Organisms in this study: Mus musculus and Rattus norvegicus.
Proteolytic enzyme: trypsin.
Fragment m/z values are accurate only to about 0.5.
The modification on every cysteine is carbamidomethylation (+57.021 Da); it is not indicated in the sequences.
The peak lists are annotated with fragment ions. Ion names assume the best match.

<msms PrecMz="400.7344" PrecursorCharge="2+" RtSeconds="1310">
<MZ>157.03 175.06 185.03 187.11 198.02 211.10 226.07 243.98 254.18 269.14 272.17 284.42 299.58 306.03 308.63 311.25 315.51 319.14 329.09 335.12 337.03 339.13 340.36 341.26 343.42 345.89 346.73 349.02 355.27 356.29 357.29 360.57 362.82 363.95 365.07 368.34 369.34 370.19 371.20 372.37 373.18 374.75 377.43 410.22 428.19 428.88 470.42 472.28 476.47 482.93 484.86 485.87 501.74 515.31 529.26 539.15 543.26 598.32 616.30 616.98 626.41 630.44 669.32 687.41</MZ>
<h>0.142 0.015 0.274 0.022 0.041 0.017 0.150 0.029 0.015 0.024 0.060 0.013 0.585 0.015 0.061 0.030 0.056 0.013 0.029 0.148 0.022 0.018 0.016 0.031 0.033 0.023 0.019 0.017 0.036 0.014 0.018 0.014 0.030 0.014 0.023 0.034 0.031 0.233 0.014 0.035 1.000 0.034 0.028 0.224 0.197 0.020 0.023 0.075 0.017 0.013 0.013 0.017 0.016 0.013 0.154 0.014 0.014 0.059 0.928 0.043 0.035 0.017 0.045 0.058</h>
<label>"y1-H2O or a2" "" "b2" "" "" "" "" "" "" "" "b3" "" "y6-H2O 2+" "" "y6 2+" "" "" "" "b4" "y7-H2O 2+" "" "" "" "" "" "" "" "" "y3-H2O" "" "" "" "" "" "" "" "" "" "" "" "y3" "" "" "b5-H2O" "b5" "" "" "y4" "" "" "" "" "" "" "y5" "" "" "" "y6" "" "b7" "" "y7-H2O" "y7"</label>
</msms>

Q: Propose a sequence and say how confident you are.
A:
1. LASGVPTR (very high)